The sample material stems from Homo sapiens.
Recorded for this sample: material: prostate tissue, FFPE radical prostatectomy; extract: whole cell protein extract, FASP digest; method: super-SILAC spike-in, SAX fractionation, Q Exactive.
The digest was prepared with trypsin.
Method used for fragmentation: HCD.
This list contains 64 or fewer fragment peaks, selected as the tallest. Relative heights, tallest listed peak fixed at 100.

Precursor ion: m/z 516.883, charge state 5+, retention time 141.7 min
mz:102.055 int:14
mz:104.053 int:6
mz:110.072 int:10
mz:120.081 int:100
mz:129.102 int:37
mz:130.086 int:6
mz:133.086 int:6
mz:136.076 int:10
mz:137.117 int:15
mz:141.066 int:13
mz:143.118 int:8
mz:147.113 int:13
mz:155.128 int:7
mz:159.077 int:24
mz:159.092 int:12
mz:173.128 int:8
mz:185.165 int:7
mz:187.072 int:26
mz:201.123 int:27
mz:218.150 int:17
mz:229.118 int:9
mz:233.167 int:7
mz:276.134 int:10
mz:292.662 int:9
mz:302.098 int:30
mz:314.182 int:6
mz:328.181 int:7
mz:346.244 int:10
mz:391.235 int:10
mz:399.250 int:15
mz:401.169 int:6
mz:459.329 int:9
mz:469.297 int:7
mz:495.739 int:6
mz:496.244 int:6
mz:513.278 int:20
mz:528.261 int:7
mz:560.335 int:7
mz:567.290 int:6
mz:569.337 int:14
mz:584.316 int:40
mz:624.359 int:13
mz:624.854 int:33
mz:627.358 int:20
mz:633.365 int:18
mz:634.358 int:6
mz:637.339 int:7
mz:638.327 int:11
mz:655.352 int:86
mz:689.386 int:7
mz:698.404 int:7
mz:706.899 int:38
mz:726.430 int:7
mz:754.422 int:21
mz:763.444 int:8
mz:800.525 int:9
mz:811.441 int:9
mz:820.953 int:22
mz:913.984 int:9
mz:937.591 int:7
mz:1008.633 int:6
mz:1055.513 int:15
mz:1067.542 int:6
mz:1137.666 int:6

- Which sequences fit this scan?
  QRVEAAVGEDLFQEAHEVILKAK [confident]

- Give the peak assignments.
  147.11	y1
218.15	y2
346.24	y3
459.33	y4
800.53	y7
937.59	y8
469.30	y8^2
1137.67	y10
569.34	y10^2
633.37	y11^2
706.90	y12^2
763.44	y13^2
820.95	y14^2
913.98	y16^2
513.28	b4
584.32	b5
292.66	b5^2
655.35	b6
328.18	b6^2
754.42	b7
811.44	b8
1055.51	b10
528.26	b10^2
129.10	y1-18
130.09	y1-17
201.12	y2-17
560.34	y10-18^2
624.36	y11-18^2
624.85	y11-17^2
567.29	b5-17
637.34	b6-18
638.33	b6-17
627.36	a6
726.43	a7
159.08	GE-28 internal
187.07	GE internal
229.12	VE internal
276.13	FQ internal
302.10	GED internal
401.17	VGED internal
102.06	imm(E)
110.07	imm(H)
120.08	imm(F)

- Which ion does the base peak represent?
  The ion imm(F) gives the peak at m/z 120.081; it corresponds to the immonium ion of phenylalanine.

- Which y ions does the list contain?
  y1, y2, y3, y4, y7, y8, y10, y11, y12, y13, y14 and y16.